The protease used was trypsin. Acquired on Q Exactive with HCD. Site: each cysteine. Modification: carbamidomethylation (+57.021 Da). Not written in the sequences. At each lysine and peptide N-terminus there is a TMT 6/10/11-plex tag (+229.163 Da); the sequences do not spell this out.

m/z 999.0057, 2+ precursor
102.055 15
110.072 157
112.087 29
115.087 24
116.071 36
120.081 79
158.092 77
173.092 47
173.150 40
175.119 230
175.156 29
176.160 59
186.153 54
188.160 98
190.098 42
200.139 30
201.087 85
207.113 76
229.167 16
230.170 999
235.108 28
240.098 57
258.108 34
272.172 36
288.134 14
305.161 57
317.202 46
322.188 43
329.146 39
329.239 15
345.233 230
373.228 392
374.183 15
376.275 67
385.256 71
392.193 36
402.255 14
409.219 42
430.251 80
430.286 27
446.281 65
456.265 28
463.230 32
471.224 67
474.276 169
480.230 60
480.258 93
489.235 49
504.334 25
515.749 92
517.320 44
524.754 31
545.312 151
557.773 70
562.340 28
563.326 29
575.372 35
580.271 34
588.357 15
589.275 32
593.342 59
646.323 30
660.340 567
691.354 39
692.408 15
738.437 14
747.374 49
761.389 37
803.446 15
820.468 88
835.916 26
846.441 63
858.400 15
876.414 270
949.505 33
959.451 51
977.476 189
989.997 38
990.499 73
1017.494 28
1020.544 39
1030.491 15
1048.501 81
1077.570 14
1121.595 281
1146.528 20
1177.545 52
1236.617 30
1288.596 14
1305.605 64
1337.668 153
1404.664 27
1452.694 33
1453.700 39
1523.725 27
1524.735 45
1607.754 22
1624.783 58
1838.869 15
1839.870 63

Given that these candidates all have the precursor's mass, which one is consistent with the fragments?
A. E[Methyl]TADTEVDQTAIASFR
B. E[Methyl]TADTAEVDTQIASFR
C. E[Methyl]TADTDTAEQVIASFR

The peptide is E[Methyl]TADTDTAEQVIASFR (C). Counting the matched b and y ions gives 16 for A, 16 for B and 25 for C.

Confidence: 0.90
Ion assignments: 175.119 = y1; 322.188 = y2; 409.219 = y3; 480.258 = y4; 593.342 = y5; 692.408 = y6; 820.468 = y7; 949.505 = y8; 1020.544 = y9; 1121.595 = y10; 1236.617 = y11; 1337.668 = y12; 1452.694 = y13; 1523.725 = y14; 1624.783 = y15; 373.228 = b1; 474.276 = b2; 545.312 = b3; 660.340 = b4; 761.389 = b5; 876.414 = b6; 1048.501 = b8; 1177.545 = b9; 1305.605 = b10; 1404.664 = b11; 158.092 = y1-NH3; 305.161 = y2-NH3; 392.193 = y3-NH3; 463.230 = y4-NH3; 803.446 = y7-NH3; 1607.754 = y15-NH3; 456.265 = b2-H2O; 858.400 = b6-H2O; 959.451 = b7-H2O; 1030.491 = b8-H2O; 345.233 = a1; 446.281 = a2; 517.320 = a3; 989.997 = p-H2O^2; 990.499 = p-NH3^2; 173.092 = TA internal; 201.087 = AE internal; 207.113 = SF-CO internal; 235.108 = SF internal; 240.098 = EQ-H2O internal; 258.108 = EQ internal; 329.146 = AEQ internal; 102.055 = E immonium; 112.087 = R-NH3 immonium; 120.081 = F immonium; 230.170 = cleaved tag; 1453.700 = y13+i; 1524.735 = y14+i